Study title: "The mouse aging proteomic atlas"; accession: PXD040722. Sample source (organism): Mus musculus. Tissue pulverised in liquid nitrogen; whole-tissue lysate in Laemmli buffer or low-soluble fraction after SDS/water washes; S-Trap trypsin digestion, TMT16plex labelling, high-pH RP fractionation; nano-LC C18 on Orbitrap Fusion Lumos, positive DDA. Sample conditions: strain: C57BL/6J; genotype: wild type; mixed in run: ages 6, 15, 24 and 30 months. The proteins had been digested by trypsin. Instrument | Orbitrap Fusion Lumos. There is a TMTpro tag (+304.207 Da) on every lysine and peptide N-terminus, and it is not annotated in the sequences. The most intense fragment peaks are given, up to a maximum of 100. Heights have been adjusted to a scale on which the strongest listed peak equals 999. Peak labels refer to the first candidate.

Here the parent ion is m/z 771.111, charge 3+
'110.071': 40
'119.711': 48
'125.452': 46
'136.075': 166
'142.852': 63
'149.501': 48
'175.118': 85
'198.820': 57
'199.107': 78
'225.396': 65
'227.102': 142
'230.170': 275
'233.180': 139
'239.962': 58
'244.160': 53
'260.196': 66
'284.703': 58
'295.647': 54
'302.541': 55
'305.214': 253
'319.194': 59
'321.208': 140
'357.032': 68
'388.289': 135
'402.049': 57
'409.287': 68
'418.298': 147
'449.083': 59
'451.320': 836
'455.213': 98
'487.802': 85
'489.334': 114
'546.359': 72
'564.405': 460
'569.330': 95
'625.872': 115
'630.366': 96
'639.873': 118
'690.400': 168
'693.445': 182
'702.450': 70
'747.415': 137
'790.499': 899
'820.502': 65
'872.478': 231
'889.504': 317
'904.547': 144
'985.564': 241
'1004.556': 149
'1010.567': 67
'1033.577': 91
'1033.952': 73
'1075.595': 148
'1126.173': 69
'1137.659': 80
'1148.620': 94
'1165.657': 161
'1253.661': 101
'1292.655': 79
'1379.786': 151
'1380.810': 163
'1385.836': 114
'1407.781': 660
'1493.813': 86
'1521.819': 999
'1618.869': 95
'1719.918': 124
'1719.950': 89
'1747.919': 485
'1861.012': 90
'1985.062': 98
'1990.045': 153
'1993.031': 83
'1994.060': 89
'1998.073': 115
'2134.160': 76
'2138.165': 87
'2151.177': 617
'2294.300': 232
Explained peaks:
ion	m/z
imm Y	136.075
internal PE-28	199.107
internal PE	227.102
cleaved tag	305.214
b1	418.298
y1	451.320
b2	489.334
y2	564.405
b8(2+)	639.873
y3	693.445
y4	790.499
b5-17	872.478
b5	889.504
y5	904.547
b6-17	985.564
y6	1033.577
a7	1137.659
b7-17	1148.620
b7	1165.657
a9	1379.786
b9	1407.781
b10	1521.819
b11	1618.869
a12	1719.918
b12	1747.919
b13	1861.012
Suggested sequence: LAERDLYLENPEIK, secure
Calculated monoisotopic mass: 2310.3080 Da | Matched intensity: 57% | Protein: Protein-glutamine gamma-glutamyltransferase 2 (Tgm2, P21981) | Position in protein: 576-589 | Organism: Mus musculus | Cleavage: one end was not made by the enzyme